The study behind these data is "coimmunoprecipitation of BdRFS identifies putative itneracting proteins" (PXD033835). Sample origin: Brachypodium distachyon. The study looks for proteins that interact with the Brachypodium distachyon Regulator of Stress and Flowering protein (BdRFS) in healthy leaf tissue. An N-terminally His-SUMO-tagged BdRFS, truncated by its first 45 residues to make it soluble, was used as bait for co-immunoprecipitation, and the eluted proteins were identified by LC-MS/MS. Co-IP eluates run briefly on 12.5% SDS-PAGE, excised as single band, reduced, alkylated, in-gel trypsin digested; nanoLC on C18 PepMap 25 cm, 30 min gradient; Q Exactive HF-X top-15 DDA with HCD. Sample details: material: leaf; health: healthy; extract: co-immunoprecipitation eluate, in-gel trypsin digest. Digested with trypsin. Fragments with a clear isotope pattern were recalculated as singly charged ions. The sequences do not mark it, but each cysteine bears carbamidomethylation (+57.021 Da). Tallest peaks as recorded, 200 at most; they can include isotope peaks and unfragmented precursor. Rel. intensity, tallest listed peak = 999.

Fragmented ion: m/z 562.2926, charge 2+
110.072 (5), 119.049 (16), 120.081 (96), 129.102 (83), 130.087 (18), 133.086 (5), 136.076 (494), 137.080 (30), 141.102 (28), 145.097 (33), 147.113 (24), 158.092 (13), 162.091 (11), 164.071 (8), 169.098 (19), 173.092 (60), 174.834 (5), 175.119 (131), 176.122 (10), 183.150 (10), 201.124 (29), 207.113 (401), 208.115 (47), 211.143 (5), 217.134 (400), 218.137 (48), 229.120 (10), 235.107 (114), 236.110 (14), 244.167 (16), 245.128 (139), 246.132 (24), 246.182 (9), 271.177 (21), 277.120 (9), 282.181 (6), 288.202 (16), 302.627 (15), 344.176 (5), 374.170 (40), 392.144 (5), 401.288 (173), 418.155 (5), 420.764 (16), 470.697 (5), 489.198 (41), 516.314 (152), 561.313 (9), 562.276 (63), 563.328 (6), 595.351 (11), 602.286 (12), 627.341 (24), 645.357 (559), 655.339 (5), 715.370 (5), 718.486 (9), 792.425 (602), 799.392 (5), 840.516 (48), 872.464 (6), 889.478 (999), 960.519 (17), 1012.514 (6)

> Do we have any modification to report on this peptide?
No modifications to list.

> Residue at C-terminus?
R (arginine).

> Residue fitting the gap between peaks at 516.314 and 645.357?
The residue mass of glutamate (E) is 129.043, which matches the gap of 129.043.

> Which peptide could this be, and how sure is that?
YAPFEDILR
Estimated confidence: 0.99

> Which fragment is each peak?
120.081 -> imm. F, 136.076 -> imm. Y, 137.080 -> imm. Y iso1, 141.102 -> AP-CO internal, 158.092 -> y1-NH3, 169.098 -> AP internal, 175.119 -> y1, 176.122 -> y1 iso1, 201.124 -> DI-CO internal, 207.113 -> a2, 208.115 -> a2 iso1, 217.134 -> PF-CO internal, 218.137 -> PF-CO internal iso1, 229.120 -> DI internal, 235.107 -> b2, 236.110 -> b2 iso1, 245.128 -> PF internal, 246.132 -> PF internal iso1, 271.177 -> y2-NH3, 277.120 -> FE internal, 288.202 -> y2, 374.170 -> PFE internal, 392.144 -> FED internal, 401.288 -> y3, 489.198 -> PFED internal, 516.314 -> y4, 602.286 -> PFEDI internal, 627.341 -> y5-H2O, 645.357 -> y5, 715.370 -> PFEDIL internal, 792.425 -> y6, 889.478 -> y7, 960.519 -> y8

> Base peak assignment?
Peak at m/z 889.478, assigned y7: the last 7 residues (PFEDILR), charge 1+.

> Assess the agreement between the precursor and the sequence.
Error -0.3 ppm vs. calculated m/z 562.2928.

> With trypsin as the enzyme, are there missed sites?
No missed sites.